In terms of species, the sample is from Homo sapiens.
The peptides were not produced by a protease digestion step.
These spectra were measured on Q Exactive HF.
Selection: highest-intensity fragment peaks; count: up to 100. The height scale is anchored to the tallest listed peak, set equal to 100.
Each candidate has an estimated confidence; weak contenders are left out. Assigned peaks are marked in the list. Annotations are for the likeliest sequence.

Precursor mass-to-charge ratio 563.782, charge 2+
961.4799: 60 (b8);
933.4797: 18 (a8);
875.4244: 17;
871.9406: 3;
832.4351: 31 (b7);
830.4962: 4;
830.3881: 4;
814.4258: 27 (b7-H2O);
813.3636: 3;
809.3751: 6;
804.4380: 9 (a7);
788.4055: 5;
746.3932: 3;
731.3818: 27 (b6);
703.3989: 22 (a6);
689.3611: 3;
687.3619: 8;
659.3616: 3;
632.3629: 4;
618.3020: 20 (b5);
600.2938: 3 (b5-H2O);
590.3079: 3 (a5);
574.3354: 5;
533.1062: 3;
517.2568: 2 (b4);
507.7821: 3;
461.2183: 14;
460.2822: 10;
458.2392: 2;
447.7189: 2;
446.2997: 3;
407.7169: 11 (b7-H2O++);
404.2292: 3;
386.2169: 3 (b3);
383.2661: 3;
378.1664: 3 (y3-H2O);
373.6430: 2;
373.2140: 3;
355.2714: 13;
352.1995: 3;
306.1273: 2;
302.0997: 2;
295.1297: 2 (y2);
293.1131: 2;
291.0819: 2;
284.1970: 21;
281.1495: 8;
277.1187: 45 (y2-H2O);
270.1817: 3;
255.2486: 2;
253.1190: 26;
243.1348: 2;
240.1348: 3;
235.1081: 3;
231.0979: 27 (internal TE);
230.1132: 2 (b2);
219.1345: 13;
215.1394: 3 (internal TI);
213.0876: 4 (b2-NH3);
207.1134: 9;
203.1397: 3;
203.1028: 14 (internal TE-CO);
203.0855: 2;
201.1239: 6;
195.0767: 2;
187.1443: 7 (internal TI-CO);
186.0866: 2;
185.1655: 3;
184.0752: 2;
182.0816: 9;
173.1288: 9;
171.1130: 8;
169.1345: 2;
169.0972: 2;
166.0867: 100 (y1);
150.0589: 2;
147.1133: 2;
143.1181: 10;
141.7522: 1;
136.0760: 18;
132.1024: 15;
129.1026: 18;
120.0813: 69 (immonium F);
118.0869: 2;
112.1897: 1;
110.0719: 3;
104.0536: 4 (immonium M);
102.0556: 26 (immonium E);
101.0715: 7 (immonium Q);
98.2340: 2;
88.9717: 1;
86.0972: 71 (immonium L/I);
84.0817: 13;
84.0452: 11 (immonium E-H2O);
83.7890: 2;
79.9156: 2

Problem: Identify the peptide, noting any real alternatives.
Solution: TQRMTITEF
Est. probability: 0.99